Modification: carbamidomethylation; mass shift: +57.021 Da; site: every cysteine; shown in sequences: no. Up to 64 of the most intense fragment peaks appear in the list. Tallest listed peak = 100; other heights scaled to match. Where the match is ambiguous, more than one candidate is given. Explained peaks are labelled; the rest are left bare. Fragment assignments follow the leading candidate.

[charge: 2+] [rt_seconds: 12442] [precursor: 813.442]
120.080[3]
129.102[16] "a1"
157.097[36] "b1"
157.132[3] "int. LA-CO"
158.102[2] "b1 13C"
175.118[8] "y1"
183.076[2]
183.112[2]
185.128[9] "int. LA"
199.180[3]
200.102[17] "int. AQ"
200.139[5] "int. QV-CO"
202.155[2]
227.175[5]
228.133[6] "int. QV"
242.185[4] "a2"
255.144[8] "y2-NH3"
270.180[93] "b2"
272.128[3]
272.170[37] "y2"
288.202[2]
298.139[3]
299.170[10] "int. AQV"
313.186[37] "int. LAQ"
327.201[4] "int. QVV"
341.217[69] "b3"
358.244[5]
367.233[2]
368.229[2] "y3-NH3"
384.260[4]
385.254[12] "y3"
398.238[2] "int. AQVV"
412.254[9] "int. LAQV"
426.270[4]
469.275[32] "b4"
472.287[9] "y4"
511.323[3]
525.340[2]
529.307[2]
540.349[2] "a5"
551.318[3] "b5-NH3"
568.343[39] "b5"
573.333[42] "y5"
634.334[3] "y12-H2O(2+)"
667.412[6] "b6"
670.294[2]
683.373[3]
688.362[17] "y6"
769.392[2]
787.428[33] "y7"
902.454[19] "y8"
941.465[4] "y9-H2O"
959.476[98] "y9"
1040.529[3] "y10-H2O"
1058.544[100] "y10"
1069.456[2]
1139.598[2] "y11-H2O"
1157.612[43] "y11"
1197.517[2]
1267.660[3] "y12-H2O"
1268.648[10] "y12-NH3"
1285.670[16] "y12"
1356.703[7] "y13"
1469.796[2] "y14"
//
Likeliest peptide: (carb)-ILAQVVGDVDTSLPR [99%]
PTMs: carbamylation on the N-terminus
Elemental formula: C70H120N20O24
Matched intensity: 94%
Protein match: 116 kDa U5 small nuclear ribonucleoprotein component (EFTUD2, Q15029)
Species: Homo sapiens
Observed mass: 1624.869 Da

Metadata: Sample origin: Homo sapiens. HEK293 protein digest; peptides focused on 7 cm IPG strips (pH 3-10 linear or other gradients), strips cut into pieces, peptides eluted and analysed by LC-MS/MS on a Q Exactive. Protein digestion was performed with trypsin. Fragmentation = HCD.